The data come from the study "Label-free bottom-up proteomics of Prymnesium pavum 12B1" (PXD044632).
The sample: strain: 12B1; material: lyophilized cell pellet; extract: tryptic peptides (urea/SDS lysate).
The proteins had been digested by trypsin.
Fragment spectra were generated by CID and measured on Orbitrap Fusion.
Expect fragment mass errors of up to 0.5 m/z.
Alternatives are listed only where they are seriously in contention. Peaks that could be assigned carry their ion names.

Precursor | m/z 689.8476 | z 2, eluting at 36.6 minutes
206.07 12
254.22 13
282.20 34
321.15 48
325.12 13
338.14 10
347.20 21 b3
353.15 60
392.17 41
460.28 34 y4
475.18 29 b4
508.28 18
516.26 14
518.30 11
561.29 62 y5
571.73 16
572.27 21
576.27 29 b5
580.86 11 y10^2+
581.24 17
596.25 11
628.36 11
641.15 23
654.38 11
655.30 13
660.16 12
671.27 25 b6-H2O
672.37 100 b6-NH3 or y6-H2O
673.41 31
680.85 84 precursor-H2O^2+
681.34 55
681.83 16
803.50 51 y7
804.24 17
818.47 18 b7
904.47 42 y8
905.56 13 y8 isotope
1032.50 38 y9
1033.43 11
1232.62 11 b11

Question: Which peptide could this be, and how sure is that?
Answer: FAQQTLETNQAK
Chance of being right: 0.99
Alternative assignments: none

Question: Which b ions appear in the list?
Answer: b3, b4, b5, b7 and b11.

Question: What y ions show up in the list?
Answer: y4, y5, y7, y8, y9 and y10.

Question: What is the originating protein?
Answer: Protein kinase domain-containing protein (AB1Y20_017420, A0AB34JN43), residues 145 to 156.

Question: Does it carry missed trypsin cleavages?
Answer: Zero.